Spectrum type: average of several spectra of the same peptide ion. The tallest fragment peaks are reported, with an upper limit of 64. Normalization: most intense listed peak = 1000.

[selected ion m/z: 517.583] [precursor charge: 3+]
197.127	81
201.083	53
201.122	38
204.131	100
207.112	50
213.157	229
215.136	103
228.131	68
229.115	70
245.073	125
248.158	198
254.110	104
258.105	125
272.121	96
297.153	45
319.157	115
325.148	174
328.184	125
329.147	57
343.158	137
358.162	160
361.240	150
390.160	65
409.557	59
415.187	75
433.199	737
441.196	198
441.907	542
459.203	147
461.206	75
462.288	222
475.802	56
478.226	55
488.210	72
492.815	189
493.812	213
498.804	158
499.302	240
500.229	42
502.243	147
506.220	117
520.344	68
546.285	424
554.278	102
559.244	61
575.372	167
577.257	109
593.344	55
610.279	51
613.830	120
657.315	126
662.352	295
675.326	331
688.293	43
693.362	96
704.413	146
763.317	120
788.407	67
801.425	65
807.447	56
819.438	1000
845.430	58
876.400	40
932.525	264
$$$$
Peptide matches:
#1 EAAAYAEGLELGGDGK (prob. 99%)
Mods: none; Elemental formula: C66H103N17O26; Cleavages seen: 12 of 15; Order not shown by the fragments: E1-A2, G15-K16
Interpreted peaks:
201.083 → b2
204.131 → y2
228.131 → LGG internal
254.110 → b3-18
258.105 → AEG internal
272.121 → b3
319.157 → y3
325.148 → b4-18
343.158 → b4
415.187 → y5-18
433.199 → y5
478.226 → a5
488.210 → b5-18
506.220 → b5
546.285 → y6
559.244 → b6-18
577.257 → b6
657.315 → y7-18
675.326 → y7
688.293 → b7-18
763.317 → b8
788.407 → y8
845.430 → y9
876.400 → b9

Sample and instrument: This one is from Zea mays. Fragmentation technique: CID.